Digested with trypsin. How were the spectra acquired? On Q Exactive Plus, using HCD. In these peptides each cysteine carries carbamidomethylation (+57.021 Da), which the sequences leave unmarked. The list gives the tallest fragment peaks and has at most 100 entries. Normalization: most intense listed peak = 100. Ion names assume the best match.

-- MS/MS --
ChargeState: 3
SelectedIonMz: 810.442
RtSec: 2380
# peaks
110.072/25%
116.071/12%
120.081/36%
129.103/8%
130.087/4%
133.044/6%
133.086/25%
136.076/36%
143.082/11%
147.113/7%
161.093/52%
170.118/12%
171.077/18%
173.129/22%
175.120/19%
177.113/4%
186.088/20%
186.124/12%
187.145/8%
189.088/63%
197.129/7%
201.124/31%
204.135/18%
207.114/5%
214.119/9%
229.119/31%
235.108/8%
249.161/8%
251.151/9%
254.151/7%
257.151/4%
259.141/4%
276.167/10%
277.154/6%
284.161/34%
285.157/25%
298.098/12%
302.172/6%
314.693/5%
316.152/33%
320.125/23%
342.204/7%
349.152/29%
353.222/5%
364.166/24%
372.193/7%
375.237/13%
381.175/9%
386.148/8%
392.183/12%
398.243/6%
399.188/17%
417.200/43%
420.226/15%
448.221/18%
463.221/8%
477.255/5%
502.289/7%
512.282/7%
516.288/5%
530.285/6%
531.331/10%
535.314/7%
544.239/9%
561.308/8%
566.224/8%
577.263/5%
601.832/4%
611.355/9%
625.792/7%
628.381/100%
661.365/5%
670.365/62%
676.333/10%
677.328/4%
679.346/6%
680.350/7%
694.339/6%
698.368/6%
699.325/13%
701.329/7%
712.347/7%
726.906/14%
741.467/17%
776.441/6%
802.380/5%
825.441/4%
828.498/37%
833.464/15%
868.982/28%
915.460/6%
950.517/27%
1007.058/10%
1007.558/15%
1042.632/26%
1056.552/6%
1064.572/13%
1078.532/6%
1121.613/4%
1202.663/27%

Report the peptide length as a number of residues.
21 residues long.

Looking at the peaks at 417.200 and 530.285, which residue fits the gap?
The spacing of 113.085 matches leucine or isoleucine (L/I), whose residue mass is 113.084.

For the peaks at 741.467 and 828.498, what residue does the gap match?
Observed 87.031, residue mass 87.032, matched to serine (S).

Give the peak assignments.
175.120,y1 +R
276.167,y2 +T
375.237,y3 +V
531.331,y5 +GV
628.381,y6 +P
314.693,y6++
741.467,y7 +L
828.498,y8 +S
1042.632,y9 +K(+86.04)
1202.663,y10 +C
601.832,y10++
670.365,y11++ +H
726.906,y12++ +I
776.441,y13++ +V
833.464,y14++ +N
868.982,y15++ +A
950.517,y16++ +Y
1007.058,y17++ +L
1064.572,y18++ +D
189.088,b2 +TS
302.172,b3 +L
417.200,b4 +D
530.285,b5 +L
694.339,b12++
259.141,y2-NH3
611.355,y6-NH3
661.365,y11-H2O++
171.077,b2-H2O
284.161,b3-H2O
399.188,b4-H2O
161.093,a2
502.289,a5
173.129,internal SL-CO
186.088,internal AN
186.124,internal NV-CO
201.124,internal SL
207.114,internal YA-CO
214.119,internal NV
229.119,internal LD
235.108,internal YA
249.161,internal LY-CO
251.151,internal IH
254.151,internal PGV
277.154,internal LY
285.157,internal ANV
298.098,internal HC
316.152,internal SLD
342.204,internal LDL
349.152,internal YAN
353.222,internal PGVV
392.183,internal DLY
398.243,internal ANVI
448.221,internal YANV
463.221,internal DLYA
110.072,immonium H
133.044,immonium C(cam)
136.076,immonium Y
1007.558,y17++ 13C

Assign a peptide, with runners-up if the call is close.
TSLDLYANVIHCK(+86.04)SLPGVVTR
Chance of being right: 90%
Other contenders: nothing close

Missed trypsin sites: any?
Zero.

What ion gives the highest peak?
m/z 628.381 corresponds to y6, i.e. the last 6 residues (PGVVTR), charge 1+.

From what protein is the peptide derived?
Isocitrate dehydrogenase [NAD] subunit gamma 1, mitochondrial (Idh3g, P70404), residues 137 to 157.

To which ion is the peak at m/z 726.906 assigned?
The m/z 726.906 peak is y12++, meaning the last 12 residues (IHCKSLPGVVTR), charge 2+.